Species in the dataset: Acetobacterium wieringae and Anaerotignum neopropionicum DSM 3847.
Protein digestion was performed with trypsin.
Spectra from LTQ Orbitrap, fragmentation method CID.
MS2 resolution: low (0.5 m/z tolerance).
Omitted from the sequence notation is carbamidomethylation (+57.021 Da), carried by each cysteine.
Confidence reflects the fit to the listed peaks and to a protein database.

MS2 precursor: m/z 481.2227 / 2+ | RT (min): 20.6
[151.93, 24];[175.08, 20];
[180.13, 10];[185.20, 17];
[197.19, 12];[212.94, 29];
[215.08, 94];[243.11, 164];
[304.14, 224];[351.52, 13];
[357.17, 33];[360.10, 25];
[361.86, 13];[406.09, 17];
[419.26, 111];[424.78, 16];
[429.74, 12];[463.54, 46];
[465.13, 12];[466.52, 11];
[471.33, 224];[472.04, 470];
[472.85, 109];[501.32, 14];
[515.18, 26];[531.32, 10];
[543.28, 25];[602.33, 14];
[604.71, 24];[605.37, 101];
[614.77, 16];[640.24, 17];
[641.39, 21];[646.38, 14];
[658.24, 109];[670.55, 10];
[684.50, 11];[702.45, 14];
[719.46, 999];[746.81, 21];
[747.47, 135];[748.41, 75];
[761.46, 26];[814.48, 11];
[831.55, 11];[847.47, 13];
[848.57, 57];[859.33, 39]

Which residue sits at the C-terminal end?
R, that is, arginine.

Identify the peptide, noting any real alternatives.
LENWDER
How sure: 0.99

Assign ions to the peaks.
a2 = 215.08, b2 = 243.11, y2 = 304.14, b3 = 357.17, y5 2+ = 360.10, y3 = 419.26, parent-H2O 2+ = 472.04, b4 = 543.28, y4 = 605.37, b5-NH3 = 641.39, b5 = 658.24, y5 = 719.46, y6 = 848.57

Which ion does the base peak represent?
m/z 719.46: y5, the last 5 residues (NWDER), charge 1+.